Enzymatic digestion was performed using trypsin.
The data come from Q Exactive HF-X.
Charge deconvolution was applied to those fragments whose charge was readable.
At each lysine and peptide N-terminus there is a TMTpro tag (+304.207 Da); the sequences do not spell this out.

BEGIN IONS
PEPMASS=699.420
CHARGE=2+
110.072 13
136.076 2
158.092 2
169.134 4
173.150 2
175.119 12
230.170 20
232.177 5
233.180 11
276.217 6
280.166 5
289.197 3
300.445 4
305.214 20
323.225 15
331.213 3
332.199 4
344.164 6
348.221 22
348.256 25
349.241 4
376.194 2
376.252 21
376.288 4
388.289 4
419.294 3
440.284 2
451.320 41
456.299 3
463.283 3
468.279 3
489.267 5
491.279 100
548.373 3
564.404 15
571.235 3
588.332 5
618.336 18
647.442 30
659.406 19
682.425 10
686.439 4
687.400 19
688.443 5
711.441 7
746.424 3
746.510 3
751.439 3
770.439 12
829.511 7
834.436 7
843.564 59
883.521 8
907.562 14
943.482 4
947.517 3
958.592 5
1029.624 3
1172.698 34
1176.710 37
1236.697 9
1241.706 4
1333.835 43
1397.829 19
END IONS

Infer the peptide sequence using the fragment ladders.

The neutral mass is 1396.825 Da for the 2+ precursor at m/z 699.420.

y ladder as read from the C-terminus, with water plus a proton (19.018) as the base:
y1 451.320: +432.302 = K(+304.21)
y2 564.404: +113.084 = L/I
y3 711.441: +147.037 = M(+15.99)
y5 907.562: +196.121 = a gap that fits P + V (order open)
From the last y ion to the whole peptide (MH+): 490.27 = a gap that fits W, or A + D, or E + G, after taking off the terminal +304.21 (order open)

b fragments, read from the N-terminus, starting with one proton (1.007):
b1 376.252: +375.245 = A with the terminal +304.21
b2 491.279: +115.027 = D
b3 588.332: +97.053 = P
b4 687.400: +99.068 = V
b5 834.436: +147.036 = M(+15.99)
b6 947.517: +113.081 = L/I
Between the last b ion and the whole peptide (MH+ - H2O): 432.31 = K(+304.21)

ADPVM[Oxidation]IK, calculated mass 1396.825 Da, is the peptide that was matched. Note that the steps do not separate L from I.

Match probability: 99%
Peaks accounted for:
451.32 y1 +K
564.40 y2 +I
711.44 y3 +M[Oxidation]
907.56 y5 +PV
376.25 b1 +A
491.28 b2 +D
588.33 b3 +P
687.40 b4 +V
834.44 b5 +M[Oxidation]
947.52 b6 +I
647.44 y3-64
746.51 y4-64
843.56 y5-64
958.59 y6-64
770.44 b5-64
883.52 b6-64
348.26 a1
463.28 a2
659.41 a4
1397.83 parent
344.16 internal-PVM[Oxidation]
305.21 whole tag